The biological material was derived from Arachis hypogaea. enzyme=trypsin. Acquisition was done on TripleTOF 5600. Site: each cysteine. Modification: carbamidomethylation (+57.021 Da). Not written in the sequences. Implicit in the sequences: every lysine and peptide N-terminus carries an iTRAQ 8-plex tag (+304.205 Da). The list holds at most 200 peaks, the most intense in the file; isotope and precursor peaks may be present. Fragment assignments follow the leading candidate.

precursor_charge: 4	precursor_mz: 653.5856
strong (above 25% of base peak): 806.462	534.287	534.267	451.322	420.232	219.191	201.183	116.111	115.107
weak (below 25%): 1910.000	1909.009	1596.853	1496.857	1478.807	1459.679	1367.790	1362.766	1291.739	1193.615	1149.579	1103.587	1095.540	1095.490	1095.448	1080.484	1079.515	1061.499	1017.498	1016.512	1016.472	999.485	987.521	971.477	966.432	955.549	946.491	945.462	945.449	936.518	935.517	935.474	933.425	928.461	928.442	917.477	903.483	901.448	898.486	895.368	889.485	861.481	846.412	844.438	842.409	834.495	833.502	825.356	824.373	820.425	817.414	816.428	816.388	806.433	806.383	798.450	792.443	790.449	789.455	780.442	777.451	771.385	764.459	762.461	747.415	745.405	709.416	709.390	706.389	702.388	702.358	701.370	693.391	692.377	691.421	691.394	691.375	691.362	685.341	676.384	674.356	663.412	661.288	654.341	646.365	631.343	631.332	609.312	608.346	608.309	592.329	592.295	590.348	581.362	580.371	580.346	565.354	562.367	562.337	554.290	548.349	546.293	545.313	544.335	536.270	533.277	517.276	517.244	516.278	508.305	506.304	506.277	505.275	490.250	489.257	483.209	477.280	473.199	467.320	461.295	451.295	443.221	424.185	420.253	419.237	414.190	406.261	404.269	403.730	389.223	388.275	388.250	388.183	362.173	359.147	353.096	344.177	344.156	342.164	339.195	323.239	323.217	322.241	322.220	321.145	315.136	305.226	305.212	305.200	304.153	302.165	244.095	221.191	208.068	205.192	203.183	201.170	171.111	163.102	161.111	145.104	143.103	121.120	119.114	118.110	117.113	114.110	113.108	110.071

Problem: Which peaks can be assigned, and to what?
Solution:
451.322 y1 +K
580.371 y2 +E
709.416 y3 +E
806.462 y4 +P
403.730 y4^2
935.517 y5 +E
1367.790 y6 +K
1496.857 y7 +E
798.450 y8^2 +V
898.486 y10^2 +EA
955.549 y11^2 +N
693.391 y13^3 +PA
420.232 b1 +D
534.287 b2 +N
631.332 b3 +P
702.358 b4 +A
816.428 b5 +N
945.462 b6 +E
1016.472 b7 +A
903.483 b11^2
562.337 y2-18
691.394 y3-18
789.455 y4-17
917.477 y5-18
1478.807 y7-18
889.485 y10-18^2
946.491 y11-18^2
516.278 b2-18
517.244 b2-17
685.341 b4-17
928.442 b6-17
999.485 b7-17
506.277 a2
315.136 int. ANE
305.212 cleaved tag
113.108 reporter
114.110 reporter
115.107 reporter
116.111 reporter
117.113 reporter
118.110 reporter
119.114 reporter
121.120 reporter
936.518 y5 M+1

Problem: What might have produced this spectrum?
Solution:
- DNPANEAVEKEPEEK | confident, 99%

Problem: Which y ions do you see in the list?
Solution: y1, y2, y3, y4, y5, y6, y7, y8, y10, y11 and y13.

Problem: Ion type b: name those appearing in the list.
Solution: b1, b2, b3, b4, b5, b6, b7 and b11.

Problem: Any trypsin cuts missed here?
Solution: Uncut after K10; total 1.

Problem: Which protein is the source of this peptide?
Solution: Hyaluronan/mRNA-binding protein domain-containing protein (Ahy_B09g095376, A0A444XDN9), residues 223 to 237.